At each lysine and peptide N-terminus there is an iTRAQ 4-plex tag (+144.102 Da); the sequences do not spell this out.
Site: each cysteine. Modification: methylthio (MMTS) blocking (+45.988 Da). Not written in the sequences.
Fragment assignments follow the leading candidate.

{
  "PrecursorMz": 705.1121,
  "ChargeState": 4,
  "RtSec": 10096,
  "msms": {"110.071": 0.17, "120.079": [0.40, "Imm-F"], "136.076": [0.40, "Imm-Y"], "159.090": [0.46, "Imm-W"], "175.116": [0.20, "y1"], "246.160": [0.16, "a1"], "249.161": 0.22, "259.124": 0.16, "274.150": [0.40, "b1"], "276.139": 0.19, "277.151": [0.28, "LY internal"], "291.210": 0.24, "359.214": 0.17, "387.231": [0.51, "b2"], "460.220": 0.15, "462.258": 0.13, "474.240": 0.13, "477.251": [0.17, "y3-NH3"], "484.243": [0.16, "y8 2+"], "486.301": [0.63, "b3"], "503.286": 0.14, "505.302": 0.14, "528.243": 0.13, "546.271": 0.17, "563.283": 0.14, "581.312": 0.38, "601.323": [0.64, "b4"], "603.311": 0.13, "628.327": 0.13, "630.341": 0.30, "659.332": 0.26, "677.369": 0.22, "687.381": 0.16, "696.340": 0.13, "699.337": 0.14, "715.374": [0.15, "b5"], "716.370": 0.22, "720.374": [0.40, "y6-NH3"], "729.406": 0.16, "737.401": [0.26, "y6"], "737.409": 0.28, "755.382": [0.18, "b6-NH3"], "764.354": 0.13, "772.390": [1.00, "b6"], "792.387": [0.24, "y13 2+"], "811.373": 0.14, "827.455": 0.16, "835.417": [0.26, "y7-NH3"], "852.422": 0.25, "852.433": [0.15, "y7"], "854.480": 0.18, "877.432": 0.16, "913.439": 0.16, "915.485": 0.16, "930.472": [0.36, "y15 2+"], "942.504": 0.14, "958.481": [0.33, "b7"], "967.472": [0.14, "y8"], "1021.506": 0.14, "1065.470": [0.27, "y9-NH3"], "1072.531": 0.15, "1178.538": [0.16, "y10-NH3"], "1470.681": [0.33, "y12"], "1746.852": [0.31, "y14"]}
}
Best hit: ELVDNGWLYLFQIDDDGSVYRR - 90%
Modified residues: only the fixed ones | Mass error: +10.7 ppm | Matched intensity: 58% | Cleavages seen: 14 of 21 | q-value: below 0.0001 | Protein: Probable inorganic carbon transporter subunit DabA (dabA, B5ERS0) | Protein positions: 794-815

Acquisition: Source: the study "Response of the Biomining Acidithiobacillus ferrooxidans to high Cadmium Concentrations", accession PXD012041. The biological material was derived from Acidithiobacillus ferrooxidans ATCC 53993. Sample conditions: strain: ATCC 53993; material: cells; itraq mix: control (114), adapted to 100 mM CdSO4 (115), 60 min shock in 75 mM CdSO4 (116). The protein sample was treated with trypsin for digestion. The data come from TripleTOF 5600.